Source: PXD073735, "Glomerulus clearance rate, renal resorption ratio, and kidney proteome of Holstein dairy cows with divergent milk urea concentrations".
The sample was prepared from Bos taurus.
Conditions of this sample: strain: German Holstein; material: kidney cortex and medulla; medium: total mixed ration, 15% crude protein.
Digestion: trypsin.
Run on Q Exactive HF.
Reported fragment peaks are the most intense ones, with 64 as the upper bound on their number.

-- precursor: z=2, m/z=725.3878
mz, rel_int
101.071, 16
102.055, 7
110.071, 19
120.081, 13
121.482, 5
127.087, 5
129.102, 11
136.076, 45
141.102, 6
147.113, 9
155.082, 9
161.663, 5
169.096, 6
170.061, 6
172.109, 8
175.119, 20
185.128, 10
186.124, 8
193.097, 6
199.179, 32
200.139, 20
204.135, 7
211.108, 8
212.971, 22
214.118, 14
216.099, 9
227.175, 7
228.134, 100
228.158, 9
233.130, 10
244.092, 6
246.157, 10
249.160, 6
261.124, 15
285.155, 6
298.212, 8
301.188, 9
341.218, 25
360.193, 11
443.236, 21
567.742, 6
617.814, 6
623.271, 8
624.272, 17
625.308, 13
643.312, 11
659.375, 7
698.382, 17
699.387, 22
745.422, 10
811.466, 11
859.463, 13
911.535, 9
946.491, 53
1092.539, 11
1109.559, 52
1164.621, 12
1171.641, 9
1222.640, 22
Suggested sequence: INIYSNSIEAVAR
Certainty: confident, 99%
Lower-ranked matches: none close
Elemental formula: C63H104N18O21
Mass error: -0.9 ppm
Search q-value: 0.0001
What each peak is: 228.134 b2+, 946.491 y9+, 1109.559 y10+, 136.076 imm Y, 341.218 b3+, 1222.640 y11+, 175.119 y1+, 200.139 a2+, 859.463 y8+, 1092.539 y10-NH3+, 745.422 y7+, 246.157 y2+, 211.108 b2-NH3+, 102.055 imm E